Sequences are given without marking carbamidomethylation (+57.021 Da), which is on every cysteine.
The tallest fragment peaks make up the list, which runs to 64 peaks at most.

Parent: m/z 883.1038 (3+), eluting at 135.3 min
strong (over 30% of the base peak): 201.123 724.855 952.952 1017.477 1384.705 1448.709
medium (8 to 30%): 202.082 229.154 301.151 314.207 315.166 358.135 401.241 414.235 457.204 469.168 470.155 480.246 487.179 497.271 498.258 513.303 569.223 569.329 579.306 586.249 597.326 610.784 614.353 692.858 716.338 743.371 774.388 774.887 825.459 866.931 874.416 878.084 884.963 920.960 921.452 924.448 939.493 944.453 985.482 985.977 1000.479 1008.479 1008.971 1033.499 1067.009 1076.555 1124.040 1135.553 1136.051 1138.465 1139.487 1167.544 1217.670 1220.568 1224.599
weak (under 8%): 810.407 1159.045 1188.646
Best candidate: SLLSNVEGDNAVPM[+15.9949]QHNNRPTQPL - firm
Modified residues: oxidation on M14 | Theoretical neutral mass: 2646.2820 Da | Precursor mass error: +2.9 ppm | Bonds covered: 14 of 23 | Precursor neutral mass: 2646.290 Da | Order taken from the database: S1-L2, N10-A11, P13-Q15, N18-Q22, P23-L24
Marked peaks: b2 (201.123), internal-SN (202.082), y2 (229.154), internal-SNV (301.151), b3 (314.207), internal-LSN (315.166), internal-GDNA (358.135), b4 (401.241), internal-LSNV (414.235), b5-H2O (497.271), b5-NH3 (498.258), b6-NH3 (597.326), b6 (614.353), y12-CH4SO^2+ (692.858), y12-NH3^2+ (716.338), y12^2+ (724.855), y13^2+ (774.388), y13^2+ M+1 (774.887), y7 (825.459), y15^2+ (866.931), y17-CH4SO^2+ (920.960), y16^2+ (924.448), y8 (939.493), y17-NH3^2+ (944.453), y17^2+ (952.952), y18-CH4SO^2+ (985.482), y18-CH4SO^2+ M+1 (985.977), y18-H2O^2+ (1008.479), y18-NH3^2+ (1008.971), y18^2+ (1017.477), y19^2+ (1067.009), y9 (1076.555), y20^2+ (1124.040), y21-CH4SO^2+ (1135.553), y21-CH4SO^2+ M+1 (1136.051), y21-NH3^2+ (1159.045), y21^2+ (1167.544), y12-CH4SO (1384.705), y12 (1448.709)

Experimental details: The sample material stems from Homo sapiens. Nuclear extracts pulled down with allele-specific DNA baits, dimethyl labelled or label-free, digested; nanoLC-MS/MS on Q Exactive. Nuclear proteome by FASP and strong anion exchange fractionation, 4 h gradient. Sample conditions: strain: LoVo. Precursor fragmentation: HCD.